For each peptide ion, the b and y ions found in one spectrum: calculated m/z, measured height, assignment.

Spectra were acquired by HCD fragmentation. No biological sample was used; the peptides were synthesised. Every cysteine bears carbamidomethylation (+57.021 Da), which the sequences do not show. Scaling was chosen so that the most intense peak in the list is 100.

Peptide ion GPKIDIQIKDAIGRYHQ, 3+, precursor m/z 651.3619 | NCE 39
147.076 100 y1
155.081 62 b2
283.176 36 b3
284.135 26 y2
396.261 32 b4
447.199 9 y3
511.287 44 b5
603.300 6 y4
624.372 24 b6
660.321 50 y5
752.430 20 b7
773.405 37 y6
844.442 94 y7
865.514 8 b8
959.469 97 y8
1087.564 67 y9
1200.648 27 y10

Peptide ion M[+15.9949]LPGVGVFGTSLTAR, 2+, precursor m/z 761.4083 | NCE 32
175.119 3 y1
246.156 1 y2
261.127 15 b2
347.204 2 y3
358.180 3 b3
415.201 3 b4
460.288 1 y4
514.269 6 b5
547.320 5 y5
554.311 1 y11++
571.291 2 b6
582.822 1 y12++
631.349 100 y13++
648.367 5 y6
670.359 3 b7
687.891 2 y14++
705.389 23 y7
817.428 1 b8
852.457 46 y8
951.526 8 y9
1008.547 55 y10
1107.616 7 y11
1164.637 12 y12
1261.690 62 y13

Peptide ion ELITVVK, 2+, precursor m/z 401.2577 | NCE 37
147.113 67 y1
243.134 7 b2
246.181 100 y2
345.250 24 y3
446.297 71 y4
559.381 21 y5
672.465 2 y6

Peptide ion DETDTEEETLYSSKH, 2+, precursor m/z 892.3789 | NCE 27
156.077 94 y1
245.077 94 b2
284.172 13 y2
346.124 34 b3
371.204 24 y3
458.236 100 y4
461.151 27 b4
562.199 43 b5
621.299 72 y5
662.307 35 y11++
691.242 18 b6
719.820 31 y12++
734.383 34 y6
770.344 93 y13++
820.284 17 b7
834.865 23 y14++
835.431 52 y7
949.327 12 b8
964.473 50 y8
1050.375 11 b9
1093.516 65 y9
1222.559 40 y10
1323.606 27 y11
1326.522 6 b11
1438.633 10 y12
1539.681 5 y13

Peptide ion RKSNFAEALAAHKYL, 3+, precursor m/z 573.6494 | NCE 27
132.102 84 y1
295.165 49 y2
351.700 27 y6++
352.696 23 b6++
408.242 46 y7++
417.217 54 b7++
423.260 29 y3
443.761 27 y8++
452.735 100 b8++
509.277 75 b9++
544.796 30 b10++
560.319 50 y4
580.315 19 b11++
631.356 64 y5
633.347 18 b5
648.844 20 b12++
702.393 87 y6
704.384 48 b6
712.891 70 b13++
794.423 16 b14++
815.477 44 y7
904.464 79 b8
1015.557 38 y9
1017.548 38 b9

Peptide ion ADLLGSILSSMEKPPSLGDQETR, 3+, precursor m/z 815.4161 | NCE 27
187.071 4 b2
276.167 3 y2
300.155 45 b3
409.704 2 y7++
413.239 9 b4
470.261 7 b5
533.268 6 y4
550.273 25 y10++
557.293 5 b6
614.320 7 y11++
670.377 7 b7
678.841 4 y12++
705.316 6 y6
744.362 9 y13++
783.461 5 b8
787.878 19 y14++
831.394 39 y15++
887.936 57 y16++
944.478 17 y17++
987.994 18 y18++
1002.485 7 y9
1016.504 100 y19++
1073.046 23 y20++
1099.538 38 y10
1129.589 4 y21++
1187.102 2 y22++
1227.633 3 y11

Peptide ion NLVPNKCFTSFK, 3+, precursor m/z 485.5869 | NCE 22
147.113 2 y1
228.134 21 b2
294.181 1 y2
327.203 15 b3
381.213 1 y3
482.261 2 y4
516.253 2 y8++
564.779 100 y9++
614.313 65 y10++
629.329 2 y5
670.855 4 y11++
789.360 2 y6
917.455 1 y7
973.492 1 b8
1031.498 1 y8

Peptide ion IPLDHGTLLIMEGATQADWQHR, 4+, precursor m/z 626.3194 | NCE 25
147.417 5 y3+++
175.119 6 y1
211.144 4 b2
312.178 4 y2
424.237 13 b8++
477.214 5 y12+++
480.779 35 b9++
521.247 9 y8++
585.276 45 y10++
649.797 52 y11++
715.318 100 y12++
734.383 7 b7
741.343 8 y5
764.711 13 y20+++
771.860 37 y13++
797.062 26 y21+++
812.380 6 y6
828.402 12 y14++
847.467 36 b8
960.551 43 b9
1073.635 17 b10

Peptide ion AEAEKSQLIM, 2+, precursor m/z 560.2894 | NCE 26
150.058 30 y1
201.087 22 b2
263.142 22 y2
272.124 2 b3
372.680 5 b7++
401.167 3 b4
429.222 22 b8++
485.764 7 b9++
529.262 5 b5
719.412 3 y6
744.352 18 b7
848.455 5 y7
857.436 100 b8
919.492 26 y8
970.520 23 b9

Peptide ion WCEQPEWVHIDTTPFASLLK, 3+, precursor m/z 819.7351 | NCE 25
147.113 3 y1
260.197 4 y2
347.117 46 b2
388.239 3 y7++
460.313 3 y4
476.160 16 b3
604.218 18 b4
626.764 7 b9++
671.872 12 y12++
683.306 5 b10++
721.406 11 y13++
740.819 2 b11++
775.471 10 y7
830.314 2 b6
876.519 2 y8
878.967 3 y15++
927.493 100 y16++
977.567 6 y9
991.523 10 y17++
1056.044 51 y18++
1092.594 15 y10
1115.462 2 b8
1136.059 17 y19++
1156.046 5 b19++
1205.678 9 y11
1342.737 8 y12
1441.805 1 y13